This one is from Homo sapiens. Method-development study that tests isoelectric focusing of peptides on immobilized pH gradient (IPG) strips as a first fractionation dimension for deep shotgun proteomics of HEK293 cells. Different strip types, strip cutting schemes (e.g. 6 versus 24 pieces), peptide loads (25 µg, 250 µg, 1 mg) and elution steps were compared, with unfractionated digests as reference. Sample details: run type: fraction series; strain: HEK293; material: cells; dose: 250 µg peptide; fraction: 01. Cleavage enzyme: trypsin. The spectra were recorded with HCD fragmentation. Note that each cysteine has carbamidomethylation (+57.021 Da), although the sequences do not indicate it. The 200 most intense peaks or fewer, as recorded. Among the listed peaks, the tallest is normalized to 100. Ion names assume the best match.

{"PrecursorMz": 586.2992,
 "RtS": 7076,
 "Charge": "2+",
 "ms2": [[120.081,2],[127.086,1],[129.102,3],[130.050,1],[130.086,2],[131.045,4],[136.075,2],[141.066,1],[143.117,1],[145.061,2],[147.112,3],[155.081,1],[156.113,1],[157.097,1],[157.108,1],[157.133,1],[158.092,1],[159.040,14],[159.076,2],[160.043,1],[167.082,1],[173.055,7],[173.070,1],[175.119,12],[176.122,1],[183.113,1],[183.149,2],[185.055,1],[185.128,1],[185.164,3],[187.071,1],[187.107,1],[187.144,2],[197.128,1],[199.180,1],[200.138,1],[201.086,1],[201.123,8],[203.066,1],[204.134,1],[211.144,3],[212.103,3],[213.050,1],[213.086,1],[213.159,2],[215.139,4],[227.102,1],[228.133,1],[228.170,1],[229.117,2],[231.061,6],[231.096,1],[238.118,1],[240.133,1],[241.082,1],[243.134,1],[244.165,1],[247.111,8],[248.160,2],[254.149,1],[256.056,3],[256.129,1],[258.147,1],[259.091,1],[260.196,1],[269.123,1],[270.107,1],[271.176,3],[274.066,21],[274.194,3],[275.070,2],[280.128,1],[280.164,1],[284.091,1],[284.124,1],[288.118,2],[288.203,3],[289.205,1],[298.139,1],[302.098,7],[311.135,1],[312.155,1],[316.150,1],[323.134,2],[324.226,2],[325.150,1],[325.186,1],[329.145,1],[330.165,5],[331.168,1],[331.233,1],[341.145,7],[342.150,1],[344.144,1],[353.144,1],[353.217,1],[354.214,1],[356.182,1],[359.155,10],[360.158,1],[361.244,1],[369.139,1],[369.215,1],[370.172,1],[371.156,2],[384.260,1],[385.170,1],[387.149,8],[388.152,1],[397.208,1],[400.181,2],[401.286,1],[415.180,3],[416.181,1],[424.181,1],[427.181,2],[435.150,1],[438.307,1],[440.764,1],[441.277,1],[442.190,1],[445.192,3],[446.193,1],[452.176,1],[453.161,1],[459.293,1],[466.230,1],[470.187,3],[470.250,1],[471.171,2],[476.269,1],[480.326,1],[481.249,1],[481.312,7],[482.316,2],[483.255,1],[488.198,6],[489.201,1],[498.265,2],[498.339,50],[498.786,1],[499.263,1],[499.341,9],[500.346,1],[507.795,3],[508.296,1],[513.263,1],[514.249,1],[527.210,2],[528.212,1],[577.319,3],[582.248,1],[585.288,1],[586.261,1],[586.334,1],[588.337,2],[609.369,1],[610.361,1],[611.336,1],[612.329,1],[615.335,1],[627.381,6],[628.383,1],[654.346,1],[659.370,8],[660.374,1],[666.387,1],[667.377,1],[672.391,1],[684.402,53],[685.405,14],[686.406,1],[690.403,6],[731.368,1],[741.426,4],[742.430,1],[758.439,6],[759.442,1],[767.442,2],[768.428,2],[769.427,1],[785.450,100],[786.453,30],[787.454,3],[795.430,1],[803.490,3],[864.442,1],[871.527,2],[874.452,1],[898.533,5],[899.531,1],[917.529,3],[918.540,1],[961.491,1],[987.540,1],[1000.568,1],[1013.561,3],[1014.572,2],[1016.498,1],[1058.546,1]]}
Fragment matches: y1 +R 175.119 | y2 +I 288.203 | y3 +L 401.286 | y4 +P 498.339 | y5 +E 627.381 | y6 +G 684.402 | y7 +T 785.450 | y8 +I 898.533 | y9 +D 1013.561 | b1 +(+43.01)-D 159.040 | b2 +D 274.066 | b3 +I 387.149 | b4 +T 488.198 | y1-H2O 157.108 | y1-NH3 158.092 | y2-NH3 271.176 | y3-NH3 384.260 | y4-H2O 480.326 | y4-NH3 481.312 | y5-H2O 609.369 | y5-NH3 610.361 | y6-H2O 666.387 | y6-NH3 667.377 | y7-H2O 767.442 | y7-NH3 768.428 | y8-H2O++ 440.764 | b2-H2O 256.056 | b3-H2O 369.139 | b4-H2O 470.187 | b5-H2O 527.210 | a1 131.045 | a3 359.155 | int(TG-H2O) 141.066 | int(TG) 159.076 | int(PL-CO) 183.149 | int(GE) 187.071 | int(IT-CO) 187.144 | int(IT-H2O) 197.128 | int(DI-CO) 201.123 | int(PL) 211.144 | int(IT) 215.139 | int(EP) 227.102 | int(DI) 229.117 | int(TGE-H2O) 270.107 | int(GEP) 284.124 | int(TGE) 288.118 | int(DIT-H2O) 312.155 | int(PLI) 324.226 | int(DIT) 330.165 | int(TGEP) 385.170 | int(GEPL) 397.208 | b1 isotope 160.043 | y1 isotope 176.122 | b2 isotope 275.070 | y2 isotope 289.205 | int(DIT) isotope 331.168 | a3 isotope 360.158 | b3 isotope 388.152 | y4-NH3 isotope 482.316 | b4 isotope 489.201 | y4 isotope 499.341 | y4 2nd isotope 500.346 | b5-H2O isotope 528.212 | y5 isotope 628.383 | y6 isotope 685.405 | y6 2nd isotope 686.406 | y7-NH3 isotope 769.427 | y7 isotope 786.453 | y7 2nd isotope 787.454 | y8 isotope 899.531 | y9 isotope 1014.572
Top hit: (+43.01)-DDITGEPLIR - 99%
Mods: carbamylation on the N-terminus
Molecular formula: C49H82N14O19
Intensity explained: 69%
From protein: Adenylate kinase 2, mitochondrial (AK2, P54819)
Protein's organism: Homo sapiens
Observed mass: 1170.584 Da
Order not fixed by the main ion series: none